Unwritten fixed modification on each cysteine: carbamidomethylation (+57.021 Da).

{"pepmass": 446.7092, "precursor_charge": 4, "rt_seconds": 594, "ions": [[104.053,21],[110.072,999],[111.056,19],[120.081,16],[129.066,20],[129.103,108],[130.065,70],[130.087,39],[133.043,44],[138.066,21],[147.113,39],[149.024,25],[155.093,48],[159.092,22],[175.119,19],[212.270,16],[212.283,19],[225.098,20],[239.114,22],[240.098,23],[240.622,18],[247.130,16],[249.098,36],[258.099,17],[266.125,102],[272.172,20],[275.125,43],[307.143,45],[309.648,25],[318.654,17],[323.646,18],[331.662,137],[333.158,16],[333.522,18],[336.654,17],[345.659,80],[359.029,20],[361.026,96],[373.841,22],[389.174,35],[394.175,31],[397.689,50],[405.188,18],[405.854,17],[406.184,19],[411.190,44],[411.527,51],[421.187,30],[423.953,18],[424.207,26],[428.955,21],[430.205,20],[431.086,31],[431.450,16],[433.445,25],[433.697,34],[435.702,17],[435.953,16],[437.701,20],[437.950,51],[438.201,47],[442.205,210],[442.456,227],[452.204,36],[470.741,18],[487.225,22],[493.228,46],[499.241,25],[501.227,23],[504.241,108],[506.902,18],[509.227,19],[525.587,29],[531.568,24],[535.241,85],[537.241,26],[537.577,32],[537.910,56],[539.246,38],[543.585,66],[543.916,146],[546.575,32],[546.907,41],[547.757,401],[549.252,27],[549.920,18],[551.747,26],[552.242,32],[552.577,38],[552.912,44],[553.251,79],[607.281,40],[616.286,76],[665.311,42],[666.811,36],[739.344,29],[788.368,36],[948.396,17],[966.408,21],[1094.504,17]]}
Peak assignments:
110.072  Imm-H
547.757  y9^2
442.456  precursor-17^4
442.205  precursor-18^4
129.103  y1-18
504.241  y8^2
266.125  b2
535.241  b4-18
345.659  b5^2
553.251  b4
616.286  y10^2
411.527  y10^3 M+1
493.228  b12^3
307.143  y2
411.190  y10^3
133.043  Imm-C(cam)
665.311  y5
546.907  b13^3 M+1
607.281  y10-18^2
147.113  y1
130.087  y1-17
539.246  y9-17^2
666.811  y11^2
452.204  b3
249.098  b2-17
389.174  b6^2
546.575  b13^3
421.187  y3
739.344  b12^2
424.207  a3
551.747  b9-17^2
159.092  Imm-W
373.841  b9^3
239.114  internal-TH
225.098  internal-HS
430.205  internal-SGER
506.902  y12^3
336.654  b5-18^2
1094.504  y9
120.081  Imm-F
333.158  y5^2
Possible identities:
- HQWTHSGERPFNCK [high, 99%]
Monoisotopic mass: 1782.8009 Da
Error: +3.8 ppm
Bond coverage: 9 of 13
Measured neutral mass: 1782.808 Da
Stretches of unproven order: H1-Q2, G7-R9, P10-F11

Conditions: The sample originates from Homo sapiens. Protein cleavage by trypsin. Ion dissociation was performed by HCD.